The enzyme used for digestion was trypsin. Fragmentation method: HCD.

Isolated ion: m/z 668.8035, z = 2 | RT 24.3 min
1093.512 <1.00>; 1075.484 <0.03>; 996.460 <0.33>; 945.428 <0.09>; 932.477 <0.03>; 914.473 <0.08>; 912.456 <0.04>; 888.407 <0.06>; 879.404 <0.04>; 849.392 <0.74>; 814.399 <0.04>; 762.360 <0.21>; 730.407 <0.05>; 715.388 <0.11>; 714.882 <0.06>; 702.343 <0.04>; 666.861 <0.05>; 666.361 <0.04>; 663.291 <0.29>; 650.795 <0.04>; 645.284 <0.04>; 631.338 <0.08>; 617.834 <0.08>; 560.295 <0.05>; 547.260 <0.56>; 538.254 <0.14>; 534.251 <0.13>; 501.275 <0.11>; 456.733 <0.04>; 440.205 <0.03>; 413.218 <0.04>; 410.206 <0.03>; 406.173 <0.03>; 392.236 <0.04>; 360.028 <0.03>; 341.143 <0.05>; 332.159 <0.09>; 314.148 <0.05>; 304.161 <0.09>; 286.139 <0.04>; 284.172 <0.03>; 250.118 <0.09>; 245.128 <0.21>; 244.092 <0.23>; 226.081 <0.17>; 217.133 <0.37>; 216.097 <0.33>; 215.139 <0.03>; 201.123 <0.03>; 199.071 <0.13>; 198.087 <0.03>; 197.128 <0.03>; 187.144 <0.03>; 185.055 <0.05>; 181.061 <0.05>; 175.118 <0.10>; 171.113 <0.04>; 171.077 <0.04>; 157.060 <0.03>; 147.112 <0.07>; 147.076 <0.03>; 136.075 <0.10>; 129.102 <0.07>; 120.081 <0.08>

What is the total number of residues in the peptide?
It has 11 residues.

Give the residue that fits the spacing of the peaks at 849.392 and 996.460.
It works out to 147.068, which fits phenylalanine (F) (residue mass 147.068).

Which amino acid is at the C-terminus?
R, arginine.

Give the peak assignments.
y1 +R: 175.118
y2 +E: 304.161
y4 +TE: 534.251
y5 +E: 663.291
y6 +V: 762.360
y7 +S: 849.392
y8 +F: 996.460
y9 +P: 1093.512
y9++: 547.260
b2 +NE: 244.092
b3 +P: 341.143
y5-H2O: 645.284
y9-H2O++: 538.254
b2-H2O: 226.081
a2: 216.097
PF-CO internal: 217.133
PF internal: 245.128
PFS-H2O internal: 314.148
PFS internal: 332.159
Imm-F: 120.081

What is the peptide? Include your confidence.
1) NEPFSVETEER: 0.99

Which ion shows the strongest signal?
m/z 1093.512 is assigned as y9, that is, the last 9 residues (PFSVETEER), charge 1+.

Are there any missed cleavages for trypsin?
Count: 0.

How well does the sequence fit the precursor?
The expected m/z is 668.8044, making the error -1.4 ppm.

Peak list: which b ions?
b2 and b3.